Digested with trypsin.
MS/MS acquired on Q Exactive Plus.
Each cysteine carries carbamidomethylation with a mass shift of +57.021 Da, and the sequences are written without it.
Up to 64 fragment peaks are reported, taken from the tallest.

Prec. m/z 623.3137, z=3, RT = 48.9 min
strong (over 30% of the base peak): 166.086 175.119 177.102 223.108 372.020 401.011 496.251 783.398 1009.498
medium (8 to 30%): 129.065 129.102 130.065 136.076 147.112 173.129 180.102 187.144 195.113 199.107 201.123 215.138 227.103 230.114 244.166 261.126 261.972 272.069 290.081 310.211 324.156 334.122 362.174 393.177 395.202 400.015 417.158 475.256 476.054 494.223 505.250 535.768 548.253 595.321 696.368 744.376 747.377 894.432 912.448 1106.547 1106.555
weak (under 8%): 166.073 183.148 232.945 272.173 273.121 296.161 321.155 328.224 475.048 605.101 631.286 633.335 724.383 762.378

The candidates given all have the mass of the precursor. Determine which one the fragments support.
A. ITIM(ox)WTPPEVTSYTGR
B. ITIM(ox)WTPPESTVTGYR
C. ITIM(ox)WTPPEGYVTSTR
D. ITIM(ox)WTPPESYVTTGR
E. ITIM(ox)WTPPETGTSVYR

Best fit: B

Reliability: 99%
Assigned peaks:
136.076 → imm(Y)
175.119 → y(1)
187.144 → a(2)
215.138 → b(2)
296.161 → internal TPP
310.211 → b(3)-H2O
321.155 → y(2)-NH3
324.156 → internal PPE
328.224 → b(3)
362.174 → internal TIM(ox)
395.202 → y(3)
475.256 → b(4)
496.251 → y(4)
505.250 → y(9)(2+)
548.253 → internal TIM(ox)W
595.321 → y(5)
696.368 → y(6)
744.376 → b(6)-H2O
762.378 → b(6)
783.398 → y(7)
894.432 → y(8)-H2O
912.448 → y(8)
1009.498 → y(9)
1106.547 → y(10)